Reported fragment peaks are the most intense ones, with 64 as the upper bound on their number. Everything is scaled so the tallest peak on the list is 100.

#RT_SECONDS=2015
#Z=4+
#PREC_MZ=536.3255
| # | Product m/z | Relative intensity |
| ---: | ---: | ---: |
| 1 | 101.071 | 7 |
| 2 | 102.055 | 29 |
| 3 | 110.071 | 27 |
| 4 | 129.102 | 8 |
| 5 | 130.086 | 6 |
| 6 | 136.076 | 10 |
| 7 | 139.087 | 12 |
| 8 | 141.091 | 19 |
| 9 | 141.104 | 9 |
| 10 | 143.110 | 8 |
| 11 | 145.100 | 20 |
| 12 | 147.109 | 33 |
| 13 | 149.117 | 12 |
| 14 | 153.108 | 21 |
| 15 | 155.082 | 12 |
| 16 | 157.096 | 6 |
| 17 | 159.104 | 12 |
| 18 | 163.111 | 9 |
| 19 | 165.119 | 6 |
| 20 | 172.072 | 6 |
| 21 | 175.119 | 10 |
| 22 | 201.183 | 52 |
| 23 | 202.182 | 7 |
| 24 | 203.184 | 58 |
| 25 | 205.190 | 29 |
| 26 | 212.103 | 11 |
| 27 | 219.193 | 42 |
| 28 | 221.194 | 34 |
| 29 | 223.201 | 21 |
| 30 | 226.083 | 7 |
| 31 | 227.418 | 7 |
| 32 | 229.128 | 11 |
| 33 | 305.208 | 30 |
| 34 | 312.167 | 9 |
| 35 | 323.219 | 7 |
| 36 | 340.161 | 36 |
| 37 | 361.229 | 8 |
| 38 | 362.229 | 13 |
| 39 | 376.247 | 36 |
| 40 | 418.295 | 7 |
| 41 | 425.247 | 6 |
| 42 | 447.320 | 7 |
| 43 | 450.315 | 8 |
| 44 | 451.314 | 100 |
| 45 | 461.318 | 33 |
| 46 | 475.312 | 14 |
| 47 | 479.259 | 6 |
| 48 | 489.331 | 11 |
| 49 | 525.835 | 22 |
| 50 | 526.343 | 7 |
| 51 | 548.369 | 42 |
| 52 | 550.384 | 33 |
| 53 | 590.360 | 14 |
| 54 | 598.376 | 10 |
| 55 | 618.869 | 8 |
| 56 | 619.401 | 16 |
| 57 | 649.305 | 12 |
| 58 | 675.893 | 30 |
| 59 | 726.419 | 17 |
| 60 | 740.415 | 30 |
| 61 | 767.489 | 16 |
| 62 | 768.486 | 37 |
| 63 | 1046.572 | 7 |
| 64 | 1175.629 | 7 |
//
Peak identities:
- y1+, 451.314
- y2+, 550.384
- b1+, 376.247
- b2+, 489.331
- b3++, 461.318
- b4++, 525.835
- b5++, 590.360
- b6++, 618.869
- b7++, 675.893
- b8++, 740.415
- Imm-E, 102.055
- whole tag, 305.208
Leading candidate: (itraq8)-ALK(itraq8)EEGNELVK(itraq8) (high)
Modifications: an iTRAQ 8-plex tag on the N-terminus, an iTRAQ 8-plex tag on K3 and an iTRAQ 8-plex tag on K11
Calculated mass: 2141.2824 Da
Precursor mass error: -4.4 ppm
Explained intensity: 32%

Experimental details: Organism(s): Capra hircus. Proteins were proteolysed with trypsin. Which instrument? Q Exactive HF.